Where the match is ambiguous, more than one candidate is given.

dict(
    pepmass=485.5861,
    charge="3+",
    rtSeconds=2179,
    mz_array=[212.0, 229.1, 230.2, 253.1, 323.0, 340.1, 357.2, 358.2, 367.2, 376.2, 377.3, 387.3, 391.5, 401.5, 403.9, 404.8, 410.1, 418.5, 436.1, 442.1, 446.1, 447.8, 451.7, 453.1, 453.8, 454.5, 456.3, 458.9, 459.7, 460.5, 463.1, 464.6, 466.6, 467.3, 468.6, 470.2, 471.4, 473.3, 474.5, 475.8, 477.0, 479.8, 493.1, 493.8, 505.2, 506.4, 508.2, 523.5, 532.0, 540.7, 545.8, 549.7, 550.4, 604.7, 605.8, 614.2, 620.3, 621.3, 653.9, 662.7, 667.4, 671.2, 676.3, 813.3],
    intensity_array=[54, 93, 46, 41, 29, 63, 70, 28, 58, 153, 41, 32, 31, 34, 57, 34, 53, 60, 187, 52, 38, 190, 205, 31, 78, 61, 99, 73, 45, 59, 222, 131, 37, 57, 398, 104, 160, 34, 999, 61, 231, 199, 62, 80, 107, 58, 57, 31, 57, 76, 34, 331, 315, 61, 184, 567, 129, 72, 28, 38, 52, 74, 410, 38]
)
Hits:
#1 NNQIDHIDEK[+229.1629] | 0.99
Molecular formula: C58[13C]4H100N17[15N]O22
Calculated monoisotopic mass: 1453.7364 Da
Explained intensity: 30%
Bonds covered: 8 of 9
From protein: Lumican (LUM, P51884)
Location: 75-84
Neutral mass: 1453.736 Da
Fragment annotation: b2-NH3 (212.0); b2 (229.1); b3 (357.2); y1 (376.2); y1 iso1 (377.3); y5^2 (436.1); y9^3 (447.8); b4-NH3 (453.1); b4 (470.2); parent-H2O^3 (479.8); y2 (505.2); y7^2 (549.7); y8^2 (614.2); y3 (620.3)

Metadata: The sample comes from Homo sapiens. Exploratory study of the host proteome in bronchoalveolar lavage fluid supernatant from tuberculosis patients, comparing active pretreatment TB cases with clinically cured patients at the end of standard 6-month therapy (one of whom later relapsed). All ten patient samples were multiplexed in a single TMT 10-plex set and fractionated into 10 fractions before LC-MS. The sample: material: bronchoalveolar lavage fluid supernatant; mixed groups: active TB pretreatment and end of treatment in one TMT set; extract: albumin and IgG depleted, C18 StageTip fractionated peptides; fraction: fraction 3. The sample was digested using trypsin. Setup: Orbitrap Fusion Lumos, CID. Fragments were measured at unit resolution, so match them within 0.5 m/z.